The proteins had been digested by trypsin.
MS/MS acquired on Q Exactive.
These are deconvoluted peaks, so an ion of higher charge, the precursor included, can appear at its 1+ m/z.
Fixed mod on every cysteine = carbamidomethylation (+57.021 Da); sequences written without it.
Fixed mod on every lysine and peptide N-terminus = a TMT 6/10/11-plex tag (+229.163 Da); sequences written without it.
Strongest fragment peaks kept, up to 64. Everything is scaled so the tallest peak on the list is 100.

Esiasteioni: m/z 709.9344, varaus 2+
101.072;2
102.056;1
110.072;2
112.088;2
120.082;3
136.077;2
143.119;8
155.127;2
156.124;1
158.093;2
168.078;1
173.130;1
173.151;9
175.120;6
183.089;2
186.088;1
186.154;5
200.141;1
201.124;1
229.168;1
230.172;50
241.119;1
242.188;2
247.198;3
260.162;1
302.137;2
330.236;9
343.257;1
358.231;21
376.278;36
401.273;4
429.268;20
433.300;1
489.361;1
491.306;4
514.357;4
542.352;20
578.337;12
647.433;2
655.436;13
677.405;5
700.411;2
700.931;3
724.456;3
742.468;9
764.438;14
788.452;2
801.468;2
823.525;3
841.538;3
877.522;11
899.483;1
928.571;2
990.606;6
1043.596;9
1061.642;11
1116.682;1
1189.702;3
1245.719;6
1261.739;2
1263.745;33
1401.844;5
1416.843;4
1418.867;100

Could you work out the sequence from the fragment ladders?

With m/z 709.9344 and charge 2+, the precursor has a neutral mass of 1417.854 Da.

y fragments, read from the C-terminus, starting with one water and one proton (19.018):
y1 376.278: +357.260 = K(+229.16)
y2 491.306: +115.028 = D
y3 578.337: +87.031 = S
y4 677.405: +99.068 = V
y5 764.438: +87.033 = S
y6 877.522: +113.084 = L/I
y7 990.606: +113.084 = L/I
y8 1061.642: +71.036 = A
From the final y ion to the whole peptide (MH+): 357.22 = Q with the terminal +229.16

We read the b series from the N-terminus, starting from a proton (1.007):
b1 358.231: +357.224 = Q with the terminal +229.16
b2 429.268: +71.037 = A
b3 542.352: +113.084 = L/I
b4 655.436: +113.084 = L/I
b5 742.468: +87.032 = S
b6 841.538: +99.070 = V
b7 928.571: +87.033 = S
b8 1043.596: +115.025 = D
Spacing between the final b ion and MH+ minus water: 357.25 = K(+229.16)

The assignment is QALLSVSDK, and calculation gives its mass as 1417.855 Da. Note that the steps do not separate L from I.

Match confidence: near certain, 99%
Fragment annotation: {"101.07": "Imm-Q", "173.13": "internal LS-CO", "201.12": "internal LS", "230.17": "cleaved tag", "302.14": "internal VSD", "330.24": "a1", "358.23": "b1", "376.28": "y1", "401.27": "a2", "429.27": "b2", "491.31": "y2", "514.36": "a3", "542.35": "b3", "578.34": "y3", "655.44": "b4", "677.41": "y4", "700.93": "parent-H2O^2", "724.46": "b5-H2O", "742.47": "b5", "764.44": "y5", "823.53": "b6-H2O", "841.54": "b6", "877.52": "y6", "928.57": "b7", "990.61": "y7", "1043.60": "b8", "1061.64": "y8", "1418.87": "parent"}